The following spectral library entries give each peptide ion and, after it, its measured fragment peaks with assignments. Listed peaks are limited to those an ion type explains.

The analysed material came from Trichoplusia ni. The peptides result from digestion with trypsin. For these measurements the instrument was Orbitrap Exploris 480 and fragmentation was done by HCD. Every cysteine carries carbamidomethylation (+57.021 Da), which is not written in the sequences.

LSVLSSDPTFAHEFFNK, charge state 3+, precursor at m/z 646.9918
- 120.082 (23) (imm F)
- 129.103 (70) (y1-H2O)
- 147.114 (18) (y1)
- 159.114 (26) (internal SV-CO)
- 173.130 (57) (a2)
- 183.115 (20) (b2-H2O)
- 185.167 (32) (internal VL-CO)
- 187.109 (25) (internal SV)
- 201.125 (71) (b2)
- 213.161 (23) (internal VL)
- 261.158 (27) (y2)
- 282.183 (100) (b3-H2O)
- 300.192 (30) (b3)
- 555.296 (30) (y4)
- 619.308 (80) (y10^2+)
- 619.809 (98) (y10^2+ iso1)
- 683.319 (31) (internal PTFAHE)
- 684.340 (33) (y5)
- 763.858 (29) (y13^2+)
- 821.407 (41) (y6)
- 892.442 (39) (y7)
- 1039.509 (28) (y8)
- 1140.553 (21) (y9)
- 1237.612 (52) (y10)
Reliability: 0.99

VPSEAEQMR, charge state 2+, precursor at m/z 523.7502
- 169.135 (14) (a2)
- 175.120 (17) (y1)
- 197.130 (8) (b2)
- 434.223 (10) (y3)
- 465.215 (9) (y8-H2O^2+)
- 474.219 (66) (y8^2+)
- 563.262 (12) (y4)
- 634.303 (25) (y5)
- 763.347 (30) (y6)
- 850.378 (100) (y7)
- 947.429 (24) (y8)
Reliability: 0.99

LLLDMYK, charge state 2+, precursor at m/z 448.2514
- 129.103 (14) (y1-H2O)
- 130.087 (10) (y1-NH3)
- 136.076 (13) (imm Y)
- 147.114 (23) (y1)
- 199.182 (100) (a2)
- 219.081 (3) (internal DM-CO)
- 227.177 (28) (b2)
- 229.119 (15) (internal LD)
- 247.077 (7) (internal DM)
- 267.118 (8) (internal MY-CO)
- 292.167 (5) (y2-H2O)
- 295.114 (3) (internal MY)
- 310.178 (45) (y2)
- 342.204 (18) (internal LLD)
- 360.161 (27) (internal LDM)
- 441.219 (35) (y3)
- 473.247 (3) (internal LLDM)
- 523.224 (6) (internal LDMY)
- 556.246 (29) (y4)
- 669.332 (81) (y5)
- 782.417 (44) (y6)
Reliability: 0.99

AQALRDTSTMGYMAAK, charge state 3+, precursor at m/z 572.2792
- 129.103 (17) (y1-H2O)
- 130.087 (15) (y1-NH3)
- 136.077 (100) (imm Y)
- 147.114 (28) (y1)
- 183.078 (39) (b2-NH3)
- 200.104 (43) (b2)
- 218.152 (24) (y2)
- 289.189 (26) (y3)
- 352.134 (15) (internal MGY)
- 420.230 (14) (y4)
- 583.294 (10) (y5)
- 640.317 (54) (y6)
- 722.856 (10) (y13^2+)
- 758.374 (59) (y14^2+)
- 771.360 (23) (y7)
- 813.893 (10) (y15-NH3^2+)
- 872.405 (10) (y8)
- 926.476 (9) (b9-H2O)
- 944.484 (14) (b9)
Reliability: 0.99

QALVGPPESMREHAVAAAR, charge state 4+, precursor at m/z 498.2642
- 127.088 (24) (internal GP-CO)
- 155.083 (17) (internal GP)
- 172.109 (8) (a2)
- 175.120 (7) (y1)
- 182.094 (9) (b2-H2O)
- 183.078 (2) (b2-NH3)
- 200.104 (5) (b2)
- 295.178 (5) (b3-H2O)
- 296.163 (4) (b3-NH3)
- 313.189 (5) (b3)
- 317.196 (2) (y3)
- 367.237 (3) (internal LVGP)
- 388.233 (11) (y4)
- 451.269 (16) (b5-H2O)
- 475.576 (8) (y13^3+)
- 487.302 (8) (y5)
- 507.928 (24) (y14^3+)
- 526.936 (5) (y15^3+)
- 558.341 (5) (y6)
- 599.814 (15) (y11^2+)
- 639.322 (3) (b12-H2O^2+)
- 655.827 (3) (y12-NH3^2+)
- 664.335 (13) (y12^2+)
- 703.856 (2) (y13-H2O^2+)
- 704.351 (7) (y13-NH3^2+)
- 707.853 (3) (b13-H2O^2+)
- 712.862 (100) (y13^2+)
- 761.390 (6) (y14^2+)
- 789.900 (15) (y15^2+)
- 839.431 (3) (y16^2+)
Reliability: 0.99

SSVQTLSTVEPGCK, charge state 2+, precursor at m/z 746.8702
- 147.077 (3) (a2)
- 159.114 (2) (internal SV-CO)
- 175.073 (8) (b2)
- 187.109 (2) (internal SV)
- 212.104 (7) (internal QT-H2O)
- 228.136 (13) (internal VQ)
- 230.115 (4) (internal QT)
- 256.131 (20) (b3-H2O)
- 274.142 (5) (b3)
- 307.145 (7) (y2)
- 311.173 (3) (internal VQT-H2O)
- 315.114 (7) (internal PGC)
- 329.184 (3) (internal VQT)
- 364.167 (5) (y3)
- 402.201 (3) (b4)
- 443.210 (5) (y4-H2O)
- 461.220 (100) (y4)
- 485.238 (7) (b5-H2O)
- 503.248 (5) (b5)
- 572.254 (13) (y5-H2O)
- 590.264 (16) (y5)
- 598.324 (4) (b6-H2O)
- 601.301 (7) (y11-H2O^2+)
- 689.334 (9) (y6)
- 790.382 (14) (y7)
- 859.407 (3) (y8-H2O)
- 877.414 (43) (y8)
- 990.498 (21) (y9)
- 1073.534 (3) (y10-H2O)
- 1091.547 (28) (y10)
- 1201.594 (3) (y11-H2O)
- 1202.581 (6) (y11-NH3)
- 1219.606 (8) (y11)
Reliability: 0.99